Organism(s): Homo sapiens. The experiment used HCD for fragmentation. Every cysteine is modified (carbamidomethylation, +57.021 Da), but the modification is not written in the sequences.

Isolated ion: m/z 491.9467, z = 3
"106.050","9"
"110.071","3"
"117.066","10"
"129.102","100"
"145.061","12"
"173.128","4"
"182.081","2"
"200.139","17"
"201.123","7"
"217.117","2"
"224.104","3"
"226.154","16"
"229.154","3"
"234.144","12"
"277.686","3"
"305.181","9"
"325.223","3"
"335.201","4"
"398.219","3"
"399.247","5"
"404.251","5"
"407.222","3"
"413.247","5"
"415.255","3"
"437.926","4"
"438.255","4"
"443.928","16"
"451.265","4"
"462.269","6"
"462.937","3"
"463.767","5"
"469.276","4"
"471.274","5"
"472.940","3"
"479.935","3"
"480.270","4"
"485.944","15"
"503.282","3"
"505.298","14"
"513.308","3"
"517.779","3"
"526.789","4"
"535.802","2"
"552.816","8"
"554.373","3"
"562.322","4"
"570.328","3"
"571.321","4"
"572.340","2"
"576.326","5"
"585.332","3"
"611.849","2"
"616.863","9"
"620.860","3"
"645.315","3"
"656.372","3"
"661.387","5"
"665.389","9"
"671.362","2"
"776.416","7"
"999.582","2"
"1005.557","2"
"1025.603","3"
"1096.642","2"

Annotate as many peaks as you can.
106.050 y1 +S | 234.144 y2 +K | 305.181 y3 +A | 404.251 y4 +V | 505.298 y5 +T | 661.387 y7 +GV | 776.416 y8 +D | 1005.557 y10 +TK | 503.282 y10^2 | 552.816 y11^2 +V | 616.863 y12^2 +K | 665.389 y13^2 +P | 443.928 y13^3 | 472.940 y14^3 +S | 145.061 b2 +GS | 469.276 b5 +PKV | 570.328 b6 +T | 407.222 b8^2 +KD | 585.332 b12^2 | 217.117 y2-17 | 224.104 b3-18 | 451.265 b5-18 | 398.219 b8-18^2 | 526.789 b11-18^2 | 576.326 b12-18^2 | 611.849 b13-18^2 | 117.066 a2 | 485.944 precursor-18^3 | 173.128 VT-28 internal | 200.139 AK internal | 201.123 VT internal | 226.154 PK internal | 325.223 PKV internal

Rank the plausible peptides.
GSPKVTKDGVTVAKS
Estimated probability: 99%